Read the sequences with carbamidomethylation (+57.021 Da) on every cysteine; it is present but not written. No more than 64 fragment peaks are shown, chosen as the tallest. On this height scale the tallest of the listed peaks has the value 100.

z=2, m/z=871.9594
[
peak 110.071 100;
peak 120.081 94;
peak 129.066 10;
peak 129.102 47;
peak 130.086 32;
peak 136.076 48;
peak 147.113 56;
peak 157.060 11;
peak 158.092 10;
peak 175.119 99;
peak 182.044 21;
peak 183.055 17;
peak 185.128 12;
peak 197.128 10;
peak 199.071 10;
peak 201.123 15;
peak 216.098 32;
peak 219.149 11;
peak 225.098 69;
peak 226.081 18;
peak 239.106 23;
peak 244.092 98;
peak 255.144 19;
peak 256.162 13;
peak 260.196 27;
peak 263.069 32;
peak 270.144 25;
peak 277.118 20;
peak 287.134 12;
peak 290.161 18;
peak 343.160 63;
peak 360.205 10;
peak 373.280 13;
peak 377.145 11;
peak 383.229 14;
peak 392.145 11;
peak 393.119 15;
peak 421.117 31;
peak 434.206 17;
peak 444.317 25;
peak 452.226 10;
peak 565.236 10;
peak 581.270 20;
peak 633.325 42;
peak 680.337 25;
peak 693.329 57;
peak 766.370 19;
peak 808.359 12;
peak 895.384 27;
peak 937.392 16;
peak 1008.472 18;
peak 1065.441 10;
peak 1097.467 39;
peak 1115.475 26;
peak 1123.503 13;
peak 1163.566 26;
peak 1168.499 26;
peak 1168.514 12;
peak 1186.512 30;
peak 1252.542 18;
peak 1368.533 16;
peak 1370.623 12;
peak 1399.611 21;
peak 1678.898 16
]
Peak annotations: 147.113 = y1 +K | 260.196 = y2 +I | 373.280 = y3 +L | 444.317 = y4 +A | 225.098 = b2 +HS | 452.226 = b4 +LN | 581.270 = b5 +E | 680.337 = b6 +V | 1115.475 = b10 | 1186.512 = b11 +A | 1370.623 = b13 +IA | 129.102 = y1-H2O | 130.086 = y1-NH3 | 1097.467 = b10-H2O | 1168.499 = b11-H2O | 343.160 = int. NEV | 110.071 = imm H
Sequences that fit:
1) HSLNEVSM(ox)NSAIALIK [almost certain]
Modified residues: oxidation on M8
Theoretical neutral mass: 1741.9033 Da
Intensity explained: 36%
Cleavages seen: 10 of 15
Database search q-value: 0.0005

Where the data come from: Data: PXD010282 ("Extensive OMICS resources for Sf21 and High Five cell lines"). The study covers Spodoptera frugiperda and Trichoplusia ni. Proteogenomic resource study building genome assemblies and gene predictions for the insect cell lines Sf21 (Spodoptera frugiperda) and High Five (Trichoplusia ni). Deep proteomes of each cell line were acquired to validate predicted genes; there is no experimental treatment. Conditions of this sample: strain: Sf21; material: cells; extract: tryptic peptides, high pH reversed-phase prefractionated; method: MaxQuant Andromeda peak list, HCD FTMS. The digestion used trypsin. Fragments with a clear isotope pattern were recalculated as singly charged ions.